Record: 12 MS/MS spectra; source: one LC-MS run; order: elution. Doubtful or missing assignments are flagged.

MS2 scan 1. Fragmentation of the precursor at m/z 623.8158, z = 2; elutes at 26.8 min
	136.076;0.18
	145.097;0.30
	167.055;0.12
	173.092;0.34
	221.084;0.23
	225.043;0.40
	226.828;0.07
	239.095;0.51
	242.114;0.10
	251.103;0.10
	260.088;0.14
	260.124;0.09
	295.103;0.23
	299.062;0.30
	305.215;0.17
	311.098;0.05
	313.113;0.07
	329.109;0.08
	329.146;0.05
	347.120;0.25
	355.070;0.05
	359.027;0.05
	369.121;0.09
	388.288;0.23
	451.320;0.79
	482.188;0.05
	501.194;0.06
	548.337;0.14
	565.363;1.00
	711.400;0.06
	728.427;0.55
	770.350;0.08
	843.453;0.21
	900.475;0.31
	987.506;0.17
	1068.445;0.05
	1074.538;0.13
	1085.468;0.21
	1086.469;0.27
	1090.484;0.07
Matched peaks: y1 +K[TMTpro] at 451.320; y2 +N at 565.363; y3 +Y at 728.427; y4 +D at 843.453; y5 +G at 900.475; y6 +S at 987.506; y7 +S at 1074.538; b2 +TA at 173.092; b3 +S at 260.124; y2-NH3 at 548.337; y3-NH3 at 711.400; b3-H2O at 242.114; b4-H2O at 329.146; b6-H2O at 501.194; a2 at 145.097; internal-SGD at 260.088; internal-SSGD at 347.120; Y immonium at 136.076; cleaved tag at 305.215
Putative IDs:
1. TASSGDYNK[TMTpro]: 99%
Calculated monoisotopic mass: 1245.6162 Da
Precursor neutral mass: 1245.617 Da

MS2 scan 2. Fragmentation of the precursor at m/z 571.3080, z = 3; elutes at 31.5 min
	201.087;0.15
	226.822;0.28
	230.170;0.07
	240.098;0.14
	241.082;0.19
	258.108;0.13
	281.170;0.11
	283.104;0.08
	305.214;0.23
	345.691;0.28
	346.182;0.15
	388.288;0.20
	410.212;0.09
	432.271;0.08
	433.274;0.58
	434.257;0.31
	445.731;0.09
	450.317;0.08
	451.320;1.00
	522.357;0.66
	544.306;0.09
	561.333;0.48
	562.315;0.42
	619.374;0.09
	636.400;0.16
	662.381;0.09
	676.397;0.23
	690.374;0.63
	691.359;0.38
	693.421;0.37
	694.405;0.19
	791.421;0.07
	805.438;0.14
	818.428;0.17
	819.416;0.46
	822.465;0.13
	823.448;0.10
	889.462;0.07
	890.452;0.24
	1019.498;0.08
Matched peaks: y1 +K[TMTpro] at 451.320; y2 +A at 522.357; y3 +N at 636.400; y4 +G at 693.421; y5 +E at 822.465; b1 +[TMTpro]-Q at 433.274; b2 +Q at 561.333; b3 +E at 690.374; b4 +Q[Deamidated] at 819.416; b5 +A at 890.452; b6 +E at 1019.498; y3-NH3 at 619.374; y4-NH3 at 676.397; y5-NH3 at 805.438; b2-NH3 at 544.306; a3 at 662.381; a4 at 791.421; internal-Q[Deamidated]A at 201.087; internal-QE-H2O at 240.098; internal-QE at 258.108; cleaved tag at 305.214
Putative IDs:
1. [TMTpro]-QQEQ[Deamidated]AEGNAK[TMTpro]: 45%
2. [TMTpro]-Q[Deamidated]QEQAEGNAK[TMTpro]: 35%
3. [TMTpro]-QQ[Deamidated]EQAEGNAK[TMTpro]: 20%
Taxon: Bdellovibrio bacteriovorus
Precursor neutral mass: 1710.902 Da

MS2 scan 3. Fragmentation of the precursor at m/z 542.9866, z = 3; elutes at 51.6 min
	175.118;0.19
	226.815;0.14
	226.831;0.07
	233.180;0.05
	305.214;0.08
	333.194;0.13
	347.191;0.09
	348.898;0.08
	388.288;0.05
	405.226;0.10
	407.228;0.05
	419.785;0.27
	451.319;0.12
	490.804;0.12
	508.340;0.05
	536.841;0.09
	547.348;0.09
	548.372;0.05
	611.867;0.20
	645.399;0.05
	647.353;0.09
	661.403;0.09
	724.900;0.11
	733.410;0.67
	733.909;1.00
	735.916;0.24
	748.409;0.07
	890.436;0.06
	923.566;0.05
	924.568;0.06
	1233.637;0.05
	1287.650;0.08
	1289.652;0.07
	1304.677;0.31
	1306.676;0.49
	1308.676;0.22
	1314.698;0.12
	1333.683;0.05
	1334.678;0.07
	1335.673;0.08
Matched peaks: y1 +R at 175.118; y3 +VM at 405.226; y5 +LE at 647.353; y7 +NQ[Deamidated] at 890.436; b3++ +[TMTpro]-K[TMTpro]NQ[Deamidated] at 490.804; b4++ +L at 547.348; b5++ +E at 611.867; b6++ +V at 661.403; cleaved tag at 305.214
Putative IDs:
1. [TMTpro]-K[TMTpro]NQ[Deamidated]LEVMR: 75%
2. [TMTpro]-K[TMTpro]N[Deamidated]QLEVMR: 20%
Precursor neutral mass: 1625.938 Da

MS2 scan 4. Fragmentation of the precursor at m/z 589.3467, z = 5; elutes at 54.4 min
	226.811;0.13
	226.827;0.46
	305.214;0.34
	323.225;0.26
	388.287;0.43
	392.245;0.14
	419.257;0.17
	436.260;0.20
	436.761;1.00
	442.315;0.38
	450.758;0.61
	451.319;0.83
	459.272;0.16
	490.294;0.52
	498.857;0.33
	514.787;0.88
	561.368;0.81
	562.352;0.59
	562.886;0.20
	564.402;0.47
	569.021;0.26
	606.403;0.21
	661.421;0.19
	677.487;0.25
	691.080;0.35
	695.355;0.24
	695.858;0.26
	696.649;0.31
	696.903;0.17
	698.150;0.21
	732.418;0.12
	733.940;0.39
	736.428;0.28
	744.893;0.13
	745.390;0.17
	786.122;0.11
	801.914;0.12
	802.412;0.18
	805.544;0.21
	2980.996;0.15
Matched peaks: y1 +K[TMTpro] at 451.319; y2++ +K[TMTpro] at 442.315; y3++ +L at 498.857; y4++ +Q at 562.886; y5++ +S at 606.403; b1 +[TMTpro]-S at 392.245; b3 +IG at 562.352; b4 +V at 661.421; b10++ at 695.355; b11++ +V at 744.893; b12++ +N at 801.914; cleaved tag at 305.214; b10++ isotope at 695.858; b11++ isotope at 745.390; b12++ isotope at 802.412
Putative IDs:
1. [TMTpro]-SIGVGQYQHDVNQSQLK[TMTpro]K[TMTpro] isolated at M+1: 85%
2. something else: 15%
Calculated monoisotopic mass: 2940.6603 Da
Taxon: Bdellovibrio bacteriovorus
Precursor neutral mass: 2941.697 Da (M+1 peak)

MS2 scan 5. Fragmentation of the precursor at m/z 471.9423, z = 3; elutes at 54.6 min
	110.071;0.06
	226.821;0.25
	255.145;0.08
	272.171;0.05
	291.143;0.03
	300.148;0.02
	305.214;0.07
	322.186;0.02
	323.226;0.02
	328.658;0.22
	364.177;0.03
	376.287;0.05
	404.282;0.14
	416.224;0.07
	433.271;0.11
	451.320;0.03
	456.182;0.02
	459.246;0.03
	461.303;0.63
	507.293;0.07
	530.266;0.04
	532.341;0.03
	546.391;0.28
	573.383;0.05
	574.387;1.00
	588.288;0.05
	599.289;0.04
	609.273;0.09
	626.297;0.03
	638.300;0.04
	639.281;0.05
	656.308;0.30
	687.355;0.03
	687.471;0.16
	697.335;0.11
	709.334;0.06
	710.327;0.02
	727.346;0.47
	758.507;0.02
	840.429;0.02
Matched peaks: y2 +PR at 272.171; y4 +GS at 416.224; y6 +GG at 530.266; y7 +S[Dehydrated] at 599.289; y7++ at 300.148; y8 +G at 656.308; y8++ at 328.658; y9 +A at 727.346; y9++ at 364.177; y10 +I at 840.429; b1 +[TMTpro]-V at 404.282; b2 +G at 461.303; b3 +L at 574.387; b4 +I at 687.471; b5 +A at 758.507; y2-NH3 at 255.145; y7-H2O++ at 291.143; y8-H2O at 638.300; y8-NH3 at 639.281; y9-H2O at 709.334; y9-NH3 at 710.327; a1 at 376.287; a3 at 546.391; cleaved tag at 305.214
Putative IDs:
1. [TMTpro]-VGLIAGS[Dehydrated]GGGSPR: 90%
Calculated monoisotopic mass: 1412.8061 Da
Precursor neutral mass: 1412.805 Da

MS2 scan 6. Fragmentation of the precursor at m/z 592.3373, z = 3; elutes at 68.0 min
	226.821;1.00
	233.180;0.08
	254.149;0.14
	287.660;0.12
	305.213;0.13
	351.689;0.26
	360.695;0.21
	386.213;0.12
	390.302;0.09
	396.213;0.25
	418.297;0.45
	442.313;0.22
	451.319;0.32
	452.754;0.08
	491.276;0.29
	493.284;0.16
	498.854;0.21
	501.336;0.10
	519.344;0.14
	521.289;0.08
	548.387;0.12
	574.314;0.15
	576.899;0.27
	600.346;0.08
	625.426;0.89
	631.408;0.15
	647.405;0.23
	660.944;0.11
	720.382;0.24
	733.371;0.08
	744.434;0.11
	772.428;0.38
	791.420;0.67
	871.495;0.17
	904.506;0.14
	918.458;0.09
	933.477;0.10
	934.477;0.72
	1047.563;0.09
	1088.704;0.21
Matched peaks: y4 at 386.213; y6 +TL at 600.346; y8 +TA at 772.428; y9 +V at 871.495; b2 +[TMTpro]-GE at 491.276; b4 +TQ at 720.382; b5 +A at 791.420; b6 +L at 904.506; b3-H2O at 574.314; internal-LGT[Dehydrated] at 254.149; cleaved tag at 305.213
Putative IDs:
1. [TMTpro]-GETQALVTATLGT[Dehydrated]AR: 75%
2. [TMTpro]-GETQALVTAT[Dehydrated]LGTAR: 10%
3. something else: 15%
Precursor neutral mass: 1773.990 Da

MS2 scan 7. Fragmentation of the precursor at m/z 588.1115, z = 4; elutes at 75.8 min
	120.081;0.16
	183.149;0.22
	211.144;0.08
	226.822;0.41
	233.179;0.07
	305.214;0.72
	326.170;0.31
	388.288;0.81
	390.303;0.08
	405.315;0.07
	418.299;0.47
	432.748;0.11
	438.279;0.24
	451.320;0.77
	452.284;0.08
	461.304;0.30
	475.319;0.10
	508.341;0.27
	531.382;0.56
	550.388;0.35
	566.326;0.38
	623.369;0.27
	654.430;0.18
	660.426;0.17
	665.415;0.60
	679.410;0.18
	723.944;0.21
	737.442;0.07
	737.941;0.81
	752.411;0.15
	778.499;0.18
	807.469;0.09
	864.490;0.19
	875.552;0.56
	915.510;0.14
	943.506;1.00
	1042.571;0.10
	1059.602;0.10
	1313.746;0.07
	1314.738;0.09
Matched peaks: y1 +K[TMTpro] at 451.320; y2 +V at 550.388; y3 +D at 665.415; y4 +L at 778.499; y5 +P at 875.552; y5++ at 438.279; y6++ +K[TMTpro] at 654.430; b1 +[TMTpro]-I at 418.299; b2 +L at 531.382; b3 +E at 660.426; b6 +N[Ammonia-loss]GE at 943.506; b7 +V at 1042.571; b8++ +K[TMTpro] at 737.941; a1 at 390.303; a6 at 915.510; internal-PL-CO at 183.149; internal-PL at 211.144; internal-PLD at 326.170; cleaved tag at 305.214
Putative IDs:
1. [TMTpro]-ILEN[Ammonia-loss]GEVK[TMTpro]PLDVK[TMTpro]: 70%
2. something else: 30%
Precursor neutral mass: 2348.417 Da

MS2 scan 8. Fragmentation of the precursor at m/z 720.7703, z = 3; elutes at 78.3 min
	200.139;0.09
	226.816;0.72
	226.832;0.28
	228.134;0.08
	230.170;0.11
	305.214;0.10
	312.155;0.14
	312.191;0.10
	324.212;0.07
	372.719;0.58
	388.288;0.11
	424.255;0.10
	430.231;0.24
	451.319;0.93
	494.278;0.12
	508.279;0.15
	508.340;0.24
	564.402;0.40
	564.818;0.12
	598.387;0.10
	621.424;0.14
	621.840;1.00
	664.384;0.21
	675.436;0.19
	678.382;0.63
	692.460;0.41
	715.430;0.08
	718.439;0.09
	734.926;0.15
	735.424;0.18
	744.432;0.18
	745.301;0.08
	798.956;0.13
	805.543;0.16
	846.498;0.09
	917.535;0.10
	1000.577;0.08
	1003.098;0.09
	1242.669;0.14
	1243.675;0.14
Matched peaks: y1 +K[TMTpro] at 451.319; y2 +I at 564.402; y3 +Q at 692.460; y4 +I at 805.543; b4 at 744.432; b4++ at 372.719; b5++ +D at 430.231; b7++ +GV at 508.279; b8++ +I at 564.818; b9 +N at 1242.669; b9++ at 621.840; b10++ +L at 678.382; b11++ +I at 734.926; b12++ +Q at 798.956; y3-NH3 at 675.436; b13-H2O++ at 846.498; internal-IN-CO at 200.139; internal-IN at 228.134; cleaved tag at 305.214; b11++ isotope at 735.424; b9 isotope at 1243.675
Putative IDs:
1. [TMTpro]-RPAN[Deamidated]DGVINLIQIK[TMTpro]: 98%
Calculated monoisotopic mass: 2159.2923 Da
Taxon: Bdellovibrio bacteriovorus
Precursor neutral mass: 2159.289 Da

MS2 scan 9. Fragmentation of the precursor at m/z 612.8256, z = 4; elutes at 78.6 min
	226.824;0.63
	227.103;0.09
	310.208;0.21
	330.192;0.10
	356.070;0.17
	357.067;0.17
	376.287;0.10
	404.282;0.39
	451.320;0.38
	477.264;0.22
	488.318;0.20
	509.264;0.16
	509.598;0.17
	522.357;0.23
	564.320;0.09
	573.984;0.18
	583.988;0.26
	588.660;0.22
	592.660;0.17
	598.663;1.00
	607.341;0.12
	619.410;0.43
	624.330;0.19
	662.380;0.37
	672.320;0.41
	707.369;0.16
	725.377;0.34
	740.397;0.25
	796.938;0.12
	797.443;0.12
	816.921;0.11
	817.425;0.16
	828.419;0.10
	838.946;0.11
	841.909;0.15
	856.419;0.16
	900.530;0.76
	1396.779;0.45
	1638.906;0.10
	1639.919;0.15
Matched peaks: y1 +K[TMTpro] at 451.320; y2 +A at 522.357; y3 +P at 619.410; y3++ at 310.208; y7++ at 564.320; y11++ at 740.397; y12++ +I at 796.938; b2 +[TMTpro]-GD at 477.264; b3 +F at 624.330; b4 +T at 725.377; b5 +M at 856.419; b13++ at 841.909; b4-H2O at 707.369; a5 at 828.419; y12++ isotope at 797.443
Putative IDs:
1. [TMTpro]-GDFTMIGGTHPIEFPAK[TMTpro] and a sodium ion in place of a proton (+21.982 Da), position not fixed by the fragments: 90%
Taxon: Bdellovibrio bacteriovorus
Precursor neutral mass: 2447.273 Da

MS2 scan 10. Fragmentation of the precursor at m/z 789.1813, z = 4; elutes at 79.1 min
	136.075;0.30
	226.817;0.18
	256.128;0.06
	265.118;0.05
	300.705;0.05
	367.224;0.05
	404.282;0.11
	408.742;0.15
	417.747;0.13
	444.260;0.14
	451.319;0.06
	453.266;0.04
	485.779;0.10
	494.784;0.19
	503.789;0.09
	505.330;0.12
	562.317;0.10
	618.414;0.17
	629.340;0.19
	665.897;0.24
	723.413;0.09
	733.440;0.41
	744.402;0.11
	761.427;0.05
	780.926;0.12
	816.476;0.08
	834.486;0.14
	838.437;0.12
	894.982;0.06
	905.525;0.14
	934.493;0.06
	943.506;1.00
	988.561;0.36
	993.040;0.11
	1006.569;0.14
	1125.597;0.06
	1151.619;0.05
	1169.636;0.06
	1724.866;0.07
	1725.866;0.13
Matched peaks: y6 at 761.427; y8++ +HK[TMTpro] at 665.897; y9++ +D at 723.413; y10++ +D at 780.926; y11++ +D at 838.437; y12++ +I at 894.982; y13++ +P at 943.506; y13+++ at 629.340; y14++ +V at 993.040; b1 +[TMTpro]-V at 404.282; b2 +T at 505.330; b3 +L at 618.414; b4 +D at 733.440; b5 +T at 834.486; b6 +A at 905.525; b7 +T at 1006.569; b8 +Y at 1169.636; y6-NH3 at 744.402; y13-H2O++ at 934.493; b5-H2O at 816.476; b7-H2O at 988.561; b8-H2O at 1151.619; internal-TY at 265.118; Y immonium at 136.075
Putative IDs:
1. [TMTpro]-VTLDTATYVPIDDDHK[TMTpro]W[Dioxidation]VVLGR: 80%
2. something else: 20%
Precursor neutral mass: 3152.696 Da

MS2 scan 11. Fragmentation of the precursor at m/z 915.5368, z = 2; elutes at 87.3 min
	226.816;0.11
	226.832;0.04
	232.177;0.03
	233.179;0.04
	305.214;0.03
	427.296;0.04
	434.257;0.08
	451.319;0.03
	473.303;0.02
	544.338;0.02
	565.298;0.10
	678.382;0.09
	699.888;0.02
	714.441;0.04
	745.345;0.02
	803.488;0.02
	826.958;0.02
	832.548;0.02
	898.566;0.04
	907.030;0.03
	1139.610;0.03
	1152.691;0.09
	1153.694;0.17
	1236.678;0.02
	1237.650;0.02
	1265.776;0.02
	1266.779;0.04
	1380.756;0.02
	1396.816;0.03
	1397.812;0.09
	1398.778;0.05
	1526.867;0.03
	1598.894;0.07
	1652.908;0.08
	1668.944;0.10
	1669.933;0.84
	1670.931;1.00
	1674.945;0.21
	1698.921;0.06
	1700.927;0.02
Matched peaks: no ion series assigned
Putative IDs: no confident match
Precursor neutral mass: 1829.059 Da

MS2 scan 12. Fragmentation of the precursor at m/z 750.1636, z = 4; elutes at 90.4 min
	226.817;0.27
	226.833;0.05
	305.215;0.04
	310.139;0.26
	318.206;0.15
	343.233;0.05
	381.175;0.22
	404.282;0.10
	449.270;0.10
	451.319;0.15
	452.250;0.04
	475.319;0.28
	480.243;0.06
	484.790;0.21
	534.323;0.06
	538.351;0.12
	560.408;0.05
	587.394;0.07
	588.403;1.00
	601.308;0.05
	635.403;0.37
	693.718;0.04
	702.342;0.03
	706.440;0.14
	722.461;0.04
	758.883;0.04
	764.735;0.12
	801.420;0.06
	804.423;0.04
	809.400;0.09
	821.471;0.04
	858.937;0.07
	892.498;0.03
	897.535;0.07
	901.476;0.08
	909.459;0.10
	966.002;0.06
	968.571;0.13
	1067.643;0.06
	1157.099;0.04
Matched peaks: y1 +K[TMTpro] at 451.319; y2 +S at 538.351; y3 +P at 635.403; y3++ at 318.206; y4 +A at 706.440; y5 +D at 821.471; y6 +A at 892.498; y12++ at 758.883; y13++ +T at 809.400; y14++ +V at 858.937; y15++ +T at 909.459; y16++ +L at 966.002; y20++ at 1157.099; b1 +[TMTpro]-V at 404.282; b2 +A at 475.319; b3 +L at 588.403; b6 +PPD at 897.535; b7 +A at 968.571; b8 +V at 1067.643; a3 at 560.408; internal-PPD at 310.139; internal-PPDA at 381.175; internal-PPDAV at 480.243; cleaved tag at 305.215
Putative IDs:
1. [TMTpro]-VALPPDAVLTVTLSDASLADAPSK[TMTpro] plus a calcium ion in place of two protons (+37.947 Da), site not determined: 90%
Precursor neutral mass: 2996.625 Da

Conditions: The digestion used trypsin. Measured on Orbitrap Fusion Lumos.